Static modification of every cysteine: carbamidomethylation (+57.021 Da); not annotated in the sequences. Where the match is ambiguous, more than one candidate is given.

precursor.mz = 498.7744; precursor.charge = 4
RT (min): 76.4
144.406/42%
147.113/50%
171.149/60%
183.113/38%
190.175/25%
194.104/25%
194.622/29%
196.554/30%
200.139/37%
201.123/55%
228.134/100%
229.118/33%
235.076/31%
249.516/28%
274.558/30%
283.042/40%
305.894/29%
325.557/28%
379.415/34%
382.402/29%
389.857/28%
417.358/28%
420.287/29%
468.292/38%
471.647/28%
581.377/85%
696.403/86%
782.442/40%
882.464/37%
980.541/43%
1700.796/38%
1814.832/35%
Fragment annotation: 147.11 = y1, 200.14 = a2, 228.13 = b2, 468.29 = y4, 581.38 = y5, 696.40 = y6
Possible identities:
- VQVVEVDKDGNIDLAHLK	90%
Elemental formula: C87H146N24O29
Theoretical neutral mass: 1991.0688 Da
Error: -0.1 ppm
Protein: Glycine cleavage system P protein (GLDC, A0A671UIU6)
Position in protein: 678-695
Taxon: Sparus aurata
Neutral mass: 1991.068 Da
Order not shown by the fragments: V1-Q2, V3-I12, A15-L17

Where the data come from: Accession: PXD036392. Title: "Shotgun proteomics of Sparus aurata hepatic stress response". The sample material stems from Sparus aurata. Conditions of this sample: material: liver; trial: overcrowding; time: 54 days. Enzyme used for proteolysis: trypsin. Acquired on Q Exactive.